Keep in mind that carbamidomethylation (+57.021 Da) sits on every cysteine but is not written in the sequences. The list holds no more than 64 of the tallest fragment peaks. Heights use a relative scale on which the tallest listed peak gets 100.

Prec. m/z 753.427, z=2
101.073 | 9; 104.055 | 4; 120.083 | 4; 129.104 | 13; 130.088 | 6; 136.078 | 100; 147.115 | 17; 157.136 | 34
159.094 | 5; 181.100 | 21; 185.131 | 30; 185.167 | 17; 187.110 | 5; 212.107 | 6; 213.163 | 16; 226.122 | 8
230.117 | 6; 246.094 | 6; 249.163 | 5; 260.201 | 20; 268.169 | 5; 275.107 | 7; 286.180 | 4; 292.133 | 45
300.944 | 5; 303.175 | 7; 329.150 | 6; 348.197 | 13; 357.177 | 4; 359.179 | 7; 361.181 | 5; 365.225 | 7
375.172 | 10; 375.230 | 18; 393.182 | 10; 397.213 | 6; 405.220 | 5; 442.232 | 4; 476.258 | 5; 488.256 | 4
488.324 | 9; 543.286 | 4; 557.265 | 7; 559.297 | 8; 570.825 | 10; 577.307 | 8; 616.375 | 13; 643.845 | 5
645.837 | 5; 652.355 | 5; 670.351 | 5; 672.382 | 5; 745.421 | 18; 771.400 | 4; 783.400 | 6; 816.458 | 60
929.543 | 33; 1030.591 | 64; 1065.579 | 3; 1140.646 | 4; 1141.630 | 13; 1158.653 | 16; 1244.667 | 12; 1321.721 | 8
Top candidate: ALYQTIAEQIDLK (prob. 0.99)
Formula: C68H112N16O22 | Theoretical neutral mass: 1504.8137 Da | Matched intensity: 75% | Bonds covered: 10 of 12 | Precursor neutral mass: 1504.839 Da | Residues whose order the peaks leave open: A1-L2, Q9-I10
Interpreted peaks:
101.073 immonium Q
129.104 y1-H2O
130.088 y1-NH3
136.078 immonium Y
147.115 y1
157.136 a2
185.131 b2
212.107 internal QT-H2O
230.117 internal QT
260.201 y2
268.169 internal TIA-H2O
286.180 internal TIA
292.133 internal YQ
329.150 internal AEQ
348.197 b3
375.172 internal YQT-H2O
375.230 y3
393.182 internal YQT
405.220 internal LYQ
476.258 b4
559.297 b5-H2O
570.825 y10-H2O²⁺
577.307 b5
616.375 y5
652.355 y11-H2O²⁺
672.382 b6-H2O
745.421 y6
816.458 y7
929.543 y8
1030.591 y9
1140.646 y10-H2O
1141.630 y10-NH3
1158.653 y10
1321.721 y11

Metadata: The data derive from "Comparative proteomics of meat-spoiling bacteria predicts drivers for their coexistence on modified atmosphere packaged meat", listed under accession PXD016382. Sample details: material: bacterial cells; medium: meat simulation medium; time: exponential growth phase. The sample was digested using trypsin. Acquisition details: instrument Q Exactive HF-X, fragmentation HCD.